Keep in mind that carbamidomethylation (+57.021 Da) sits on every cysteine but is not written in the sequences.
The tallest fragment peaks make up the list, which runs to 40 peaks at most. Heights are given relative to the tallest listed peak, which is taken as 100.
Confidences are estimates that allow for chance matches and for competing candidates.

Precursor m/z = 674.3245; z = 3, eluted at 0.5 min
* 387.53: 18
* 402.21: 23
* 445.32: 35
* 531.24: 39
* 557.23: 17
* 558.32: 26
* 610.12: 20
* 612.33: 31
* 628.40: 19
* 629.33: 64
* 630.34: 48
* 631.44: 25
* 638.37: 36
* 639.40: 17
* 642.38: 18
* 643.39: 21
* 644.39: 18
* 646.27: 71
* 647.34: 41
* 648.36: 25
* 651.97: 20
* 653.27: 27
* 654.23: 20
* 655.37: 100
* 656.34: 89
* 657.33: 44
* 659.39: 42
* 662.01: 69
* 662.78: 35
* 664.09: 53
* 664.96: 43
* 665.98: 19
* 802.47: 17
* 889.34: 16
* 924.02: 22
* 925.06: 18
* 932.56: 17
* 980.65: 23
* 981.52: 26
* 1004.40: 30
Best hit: RP(ox)FAGNTGTVDDKDEVQR [0.65]
Interpreted peaks: 402.21 (y3+); 531.24 (y4+); 646.27 (y5+); 889.34 (y7+); 445.32 (y7++); 1004.40 (y8+); 659.39 (b6+); 924.02 (b17++ or y17-H2O++)

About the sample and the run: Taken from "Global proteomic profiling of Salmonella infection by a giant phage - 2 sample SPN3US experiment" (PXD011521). Cleaved with trypsin. The data come from LTQ Orbitrap Velos. Expect fragment mass errors of up to 0.5 m/z.